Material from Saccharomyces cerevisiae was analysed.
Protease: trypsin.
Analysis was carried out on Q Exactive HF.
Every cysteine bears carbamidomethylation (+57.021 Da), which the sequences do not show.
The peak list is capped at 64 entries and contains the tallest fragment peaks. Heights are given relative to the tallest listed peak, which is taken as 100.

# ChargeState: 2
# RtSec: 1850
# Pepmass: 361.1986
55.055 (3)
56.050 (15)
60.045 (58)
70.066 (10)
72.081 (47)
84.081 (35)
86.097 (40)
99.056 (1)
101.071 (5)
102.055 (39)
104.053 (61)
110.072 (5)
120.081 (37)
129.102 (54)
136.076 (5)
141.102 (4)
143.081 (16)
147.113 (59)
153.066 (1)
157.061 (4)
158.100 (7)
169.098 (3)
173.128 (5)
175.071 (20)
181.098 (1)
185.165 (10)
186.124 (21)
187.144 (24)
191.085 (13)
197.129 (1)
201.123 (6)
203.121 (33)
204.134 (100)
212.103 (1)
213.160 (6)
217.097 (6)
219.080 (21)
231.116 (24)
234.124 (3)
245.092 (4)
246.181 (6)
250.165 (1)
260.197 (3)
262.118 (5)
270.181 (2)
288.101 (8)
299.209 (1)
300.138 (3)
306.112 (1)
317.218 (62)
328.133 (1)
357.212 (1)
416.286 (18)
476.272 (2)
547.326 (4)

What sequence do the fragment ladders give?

The precursor appears at m/z 361.1986 with charge 2+; its neutral mass is 720.383 Da.

y series, C-terminal end first, starting from the mass of water plus a proton (19.018):
y1 147.113: +128.095 = K
y2 204.134: +57.021 = G
y3 317.218: +113.084 = L/I
y4 416.286: +99.068 = V
y5 547.326: +131.040 = M
Step from the last y ion to MH+: 174.06 = a mass that would fit S + S

The b series goes from the N-terminus, and its starting value is a proton (1.007):
b2 175.071: +174.064 = a mass that would fit S + S
b3 306.112: +131.041 = M

The steps fix [174.064]MVLGK, where a mass stands for residues that they leave open. L is written for L/I.

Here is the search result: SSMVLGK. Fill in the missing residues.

174.064 Da is SS, whose residues add up to 174.064.
Its calculated mass is 720.384 Da, and the precursor gives 720.383.

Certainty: high
Identified fragments: 147.113 y1 | 204.134 y2 | 317.218 y3 | 416.286 y4 | 547.326 y5 | 175.071 b2 | 306.112 b3 | 129.102 y1-H2O | 186.124 y2-H2O | 299.209 y3-H2O | 157.061 b2-H2O | 288.101 b3-H2O | 60.045 a1 | 185.165 int. VL-CO | 191.085 int. SM-CO | 203.121 int. MV-CO | 213.160 int. VL | 219.080 int. SM | 231.116 int. MV | 270.181 int. VLG | 72.081 imm. V | 84.081 imm. K-NH3 | 86.097 imm. L/I | 104.053 imm. M